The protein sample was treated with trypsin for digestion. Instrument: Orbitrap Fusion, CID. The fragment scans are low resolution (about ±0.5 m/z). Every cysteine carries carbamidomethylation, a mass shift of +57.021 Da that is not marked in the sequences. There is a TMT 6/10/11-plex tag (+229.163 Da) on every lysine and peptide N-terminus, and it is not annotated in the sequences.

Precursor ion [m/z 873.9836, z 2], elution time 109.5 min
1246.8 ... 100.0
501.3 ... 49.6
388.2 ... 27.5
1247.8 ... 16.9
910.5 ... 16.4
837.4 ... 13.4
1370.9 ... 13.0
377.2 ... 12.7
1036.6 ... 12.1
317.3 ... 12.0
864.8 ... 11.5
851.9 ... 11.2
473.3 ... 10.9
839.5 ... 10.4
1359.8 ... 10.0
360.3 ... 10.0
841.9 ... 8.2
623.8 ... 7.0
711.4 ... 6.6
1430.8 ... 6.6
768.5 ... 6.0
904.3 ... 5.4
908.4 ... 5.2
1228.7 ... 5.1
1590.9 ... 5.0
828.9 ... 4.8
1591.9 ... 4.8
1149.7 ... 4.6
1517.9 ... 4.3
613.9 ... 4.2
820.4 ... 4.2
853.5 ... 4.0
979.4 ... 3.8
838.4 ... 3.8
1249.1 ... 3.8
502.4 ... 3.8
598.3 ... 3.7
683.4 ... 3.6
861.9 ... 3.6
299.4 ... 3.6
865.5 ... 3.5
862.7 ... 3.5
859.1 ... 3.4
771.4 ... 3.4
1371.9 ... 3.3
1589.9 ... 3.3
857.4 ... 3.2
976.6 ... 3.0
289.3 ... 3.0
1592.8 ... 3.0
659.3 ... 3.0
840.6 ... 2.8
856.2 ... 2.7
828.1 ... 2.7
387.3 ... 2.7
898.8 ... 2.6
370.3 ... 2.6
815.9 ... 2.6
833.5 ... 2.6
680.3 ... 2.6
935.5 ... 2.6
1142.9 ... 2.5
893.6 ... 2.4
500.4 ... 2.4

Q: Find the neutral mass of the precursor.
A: Applying (m/z − 1.00728) × 2 yields 1745.953 Da.

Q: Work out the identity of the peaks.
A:
- 377.2: y3 +TTR
- 837.4: y7
- 908.4: y8 +A
- 979.4: y9 +A
- 1036.6: y10 +G
- 1149.7: y11 +L
- 1246.8: y12 +P
- 1359.8: y13 +L
- 1430.8: y14 +A
- 317.3: b1 +S
- 388.2: b2 +A
- 501.3: b3 +L
- 598.3: b4 +P
- 711.4: b5 +L
- 768.5: b6 +G
- 839.5: b7 +A
- 910.5: b8 +A
- 1370.9: b12
- 820.4: y7-NH3
- 1228.7: y12-H2O
- 370.3: b2-H2O
- 289.3: a1
- 360.3: a2
- 473.3: a3
- 864.8: parent-H2O^2+
- 502.4: b3 isotope
- 838.4: y7 isotope
- 840.6: b7 isotope
- 1247.8: y12 isotope
- 1371.9: b12 isotope

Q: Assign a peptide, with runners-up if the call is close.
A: {"SALPLGAAPTFDTTR": "very strong, 99%"}

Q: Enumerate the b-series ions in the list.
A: b1, b2, b3, b4, b5, b6, b7, b8 and b12.

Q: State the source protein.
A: Protein CLP1 homolog (PAPYR_3092, A0ABQ8UU00), residues 362 to 376.

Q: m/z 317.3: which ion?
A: The ion at m/z 317.3 is b1, corresponding to the first residue (S), charge 1+.

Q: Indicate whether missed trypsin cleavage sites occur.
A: The peptide contains none.